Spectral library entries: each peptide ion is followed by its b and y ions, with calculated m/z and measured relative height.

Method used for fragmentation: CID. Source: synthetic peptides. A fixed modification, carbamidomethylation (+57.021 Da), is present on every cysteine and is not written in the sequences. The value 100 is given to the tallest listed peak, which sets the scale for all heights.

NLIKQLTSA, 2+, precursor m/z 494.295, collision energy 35
177.087: 12 = y(2)+,
228.134: 34 = b(2)+,
278.135: 11 = y(3)+,
324.190: 2 = y(6)++,
341.218: 45 = b(3)+,
380.732: 2 = y(7)++,
391.219: 2 = y(4)+,
406.255: 6 = b(7)++,
437.274: 3 = y(8)++,
449.771: 11 = b(8)++,
469.313: 1 = b(4)+,
519.277: 4 = y(5)+,
597.372: 3 = b(5)+,
647.372: 64 = y(6)+,
710.456: 24 = b(6)+,
760.456: 100 = y(7)+,
811.504: 35 = b(7)+

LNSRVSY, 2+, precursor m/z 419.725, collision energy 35
182.081: 32 = y(1)+,
228.134: 37 = b(2)+,
269.113: 25 = y(2)+,
315.166: 5 = b(3)+,
329.188: 6 = b(6)++,
363.182: 2 = y(6)++,
368.182: 5 = y(3)+,
471.267: 6 = b(4)+,
524.283: 6 = y(4)+,
570.336: 23 = b(5)+,
611.315: 100 = y(5)+,
657.368: 46 = b(6)+,
725.358: 25 = y(6)+

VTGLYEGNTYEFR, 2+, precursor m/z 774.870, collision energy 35
258.145: 4 = b(3)+,
322.187: 19 = y(2)+,
371.229: 14 = b(4)+,
451.230: 19 = y(3)+,
534.292: 19 = b(5)+,
589.759: 12 = y(9)++,
614.293: 22 = y(4)+,
646.301: 7 = y(10)++,
663.335: 24 = b(6)+,
674.812: 16 = y(11)++,
715.341: 18 = y(5)+,
720.356: 6 = b(7)+,
725.336: 16 = y(12)++,
829.384: 17 = y(6)+,
834.399: 4 = b(8)+,
886.405: 100 = y(7)+,
935.447: 5 = b(9)+,
1015.448: 89 = y(8)+,
1098.510: 6 = b(10)+,
1178.511: 100 = y(9)+,
1227.553: 10 = b(11)+,
1291.595: 3 = y(10)+,
1348.617: 15 = y(11)+,
1374.621: 4 = b(12)+